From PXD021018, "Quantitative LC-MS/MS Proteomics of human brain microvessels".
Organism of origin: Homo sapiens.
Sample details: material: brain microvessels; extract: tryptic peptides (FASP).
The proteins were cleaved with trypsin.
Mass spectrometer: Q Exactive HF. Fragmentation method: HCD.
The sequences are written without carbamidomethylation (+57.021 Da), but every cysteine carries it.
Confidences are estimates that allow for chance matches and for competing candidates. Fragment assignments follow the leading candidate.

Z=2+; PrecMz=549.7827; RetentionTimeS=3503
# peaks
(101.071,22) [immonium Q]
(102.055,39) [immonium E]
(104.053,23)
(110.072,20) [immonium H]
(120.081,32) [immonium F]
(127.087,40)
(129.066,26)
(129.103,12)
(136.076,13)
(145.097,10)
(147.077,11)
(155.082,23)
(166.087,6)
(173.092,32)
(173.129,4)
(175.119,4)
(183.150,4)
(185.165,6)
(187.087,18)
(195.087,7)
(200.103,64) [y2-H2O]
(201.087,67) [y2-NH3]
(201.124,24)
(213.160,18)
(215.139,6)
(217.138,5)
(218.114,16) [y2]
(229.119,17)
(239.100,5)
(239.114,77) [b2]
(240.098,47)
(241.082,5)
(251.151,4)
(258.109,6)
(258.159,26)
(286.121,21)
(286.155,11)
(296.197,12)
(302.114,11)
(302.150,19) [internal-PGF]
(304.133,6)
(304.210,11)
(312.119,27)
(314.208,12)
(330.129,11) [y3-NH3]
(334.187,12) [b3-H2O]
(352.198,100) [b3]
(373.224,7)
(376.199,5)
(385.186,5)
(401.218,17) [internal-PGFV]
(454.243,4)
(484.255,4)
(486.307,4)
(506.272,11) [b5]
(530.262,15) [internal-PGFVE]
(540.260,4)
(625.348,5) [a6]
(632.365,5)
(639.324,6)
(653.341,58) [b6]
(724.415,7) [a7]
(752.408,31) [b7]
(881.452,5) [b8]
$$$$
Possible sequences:
#1 THLPGFVEQA (0.99)
Calculated mass: 1097.5506 Da
Explained intensity: 53%
Backbone bonds with an ion: 6 of 9
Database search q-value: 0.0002
Source protein: Peroxiredoxin-5, mitochondrial (PRDX5, P30044)
Protein positions: 103-112
Protein's organism: Homo sapiens